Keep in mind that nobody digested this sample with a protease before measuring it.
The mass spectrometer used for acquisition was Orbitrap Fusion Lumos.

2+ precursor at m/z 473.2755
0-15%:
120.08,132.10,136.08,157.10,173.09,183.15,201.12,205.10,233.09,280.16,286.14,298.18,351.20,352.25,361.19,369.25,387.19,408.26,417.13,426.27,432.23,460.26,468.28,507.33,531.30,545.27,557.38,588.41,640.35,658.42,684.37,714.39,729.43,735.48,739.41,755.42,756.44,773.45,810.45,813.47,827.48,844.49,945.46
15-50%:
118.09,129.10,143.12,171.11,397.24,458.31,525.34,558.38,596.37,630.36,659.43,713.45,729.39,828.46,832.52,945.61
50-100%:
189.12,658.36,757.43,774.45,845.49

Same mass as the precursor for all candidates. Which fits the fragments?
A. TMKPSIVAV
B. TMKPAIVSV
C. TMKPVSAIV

The answer is A. A count of matched b and y ions gives 10 for A, 6 for B and 6 for C.

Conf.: confident, 99%
Matched peaks: y1 = 118.09, y2 = 189.12, a2 = 205.10, b2 = 233.09, int PSI-H2O = 280.16, int PSI = 298.18, b3 = 361.19, int PSIV = 397.24, int KPSI = 426.27, int PSIVA = 468.28, b5 = 545.27, a6 = 630.36, b6-H2O = 640.35, b6 = 658.36, y7 = 713.45, a7 = 729.43, b7-H2O = 739.41, b7 = 757.43, b8-H2O = 810.45, b8 = 828.46, y8 = 844.49
Probably co-isolated: VADTVARVL [z=2] - y1 = 132.10, b2 = 171.11, b3 = 286.14, b4 = 387.19, y4 = 458.31, y5 = 557.38, y6 = 658.42, y7 = 773.45